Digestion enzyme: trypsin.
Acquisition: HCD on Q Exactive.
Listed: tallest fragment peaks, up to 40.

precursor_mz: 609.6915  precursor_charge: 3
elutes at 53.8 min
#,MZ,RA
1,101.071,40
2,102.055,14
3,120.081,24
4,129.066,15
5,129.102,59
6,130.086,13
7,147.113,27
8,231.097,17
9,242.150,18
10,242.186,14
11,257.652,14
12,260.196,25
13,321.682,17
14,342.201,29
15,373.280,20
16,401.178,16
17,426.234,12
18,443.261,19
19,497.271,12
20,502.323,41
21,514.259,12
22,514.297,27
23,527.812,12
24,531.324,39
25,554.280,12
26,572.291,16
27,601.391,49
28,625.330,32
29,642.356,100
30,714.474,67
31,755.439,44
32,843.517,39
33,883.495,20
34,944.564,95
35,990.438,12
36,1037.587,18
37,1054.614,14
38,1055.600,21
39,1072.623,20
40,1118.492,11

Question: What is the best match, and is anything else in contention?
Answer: KISNAQLQTELVEILK
Certainty: firm

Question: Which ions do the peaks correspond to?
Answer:
ion	m/z
y(1)	147.113
y(2)	260.196
y(3)	373.280
y(4)	502.323
y(5)	601.391
y(6)	714.474
y(7)	843.517
y(8)	944.564
y(9)	1072.623
b(2)	242.186
b(4)	443.261
b(5)	514.297
b(5)++	257.652
b(6)	642.356
b(6)++	321.682
b(7)	755.439
b(8)	883.495
y(1)-H2O	129.102
y(1)-NH3	130.086
y(9)-H2O	1054.614
y(9)-NH3	1055.600
y(9)-H2O++	527.812
b(4)-NH3	426.234
b(5)-NH3	497.271
b(6)-NH3	625.330
internal-TE	231.097
internal-QL	242.150
internal-ELV	342.201
internal-SNAQ	401.178
imm. Q	101.071
imm. E	102.055

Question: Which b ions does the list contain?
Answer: b2, b4, b5, b6, b7 and b8.

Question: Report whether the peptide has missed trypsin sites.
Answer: Yes; the enzyme missed 1, after K1.